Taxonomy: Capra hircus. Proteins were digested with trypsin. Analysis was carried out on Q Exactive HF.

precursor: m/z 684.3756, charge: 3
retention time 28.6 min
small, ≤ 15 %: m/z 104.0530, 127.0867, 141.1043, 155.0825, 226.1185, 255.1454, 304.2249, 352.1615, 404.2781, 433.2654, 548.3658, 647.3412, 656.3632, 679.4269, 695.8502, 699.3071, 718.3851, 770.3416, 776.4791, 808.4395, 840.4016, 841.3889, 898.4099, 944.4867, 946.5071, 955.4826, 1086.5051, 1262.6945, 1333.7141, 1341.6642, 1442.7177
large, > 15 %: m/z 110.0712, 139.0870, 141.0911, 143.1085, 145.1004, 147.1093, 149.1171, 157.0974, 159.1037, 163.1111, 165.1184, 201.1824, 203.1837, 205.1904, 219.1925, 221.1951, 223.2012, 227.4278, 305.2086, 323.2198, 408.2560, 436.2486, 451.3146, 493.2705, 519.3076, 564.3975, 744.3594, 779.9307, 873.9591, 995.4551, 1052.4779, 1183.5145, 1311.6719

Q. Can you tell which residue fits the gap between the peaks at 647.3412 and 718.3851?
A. Measured gap 71.0439 versus residue mass 71.0371: a match to alanine (A).

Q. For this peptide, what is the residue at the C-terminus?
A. Lysine, symbol K.

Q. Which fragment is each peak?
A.
ion	m/z
y1 +K[iTRAQ8plex]	451.3146
y2 +L	564.3975
y3 +N[Deamidated]	679.4269
y4 +P	776.4791
y9	1262.6945
y10 +A	1333.7141
y13(2+) +PGA	779.9307
y14(2+) +G	808.4395
b1 +[iTRAQ8plex]-M	436.2486
b2 +G	493.2705
b4 +PG	647.3412
b5 +A	718.3851
b13(2+)	744.3594
a1	408.2560
int. PGA	226.1185
Imm-M	104.0530
cleaved tag	305.2086

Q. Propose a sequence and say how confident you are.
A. [iTRAQ8plex]-MGPGAASGGERPN[Deamidated]LK[iTRAQ8plex]
Confidence in the match: very strong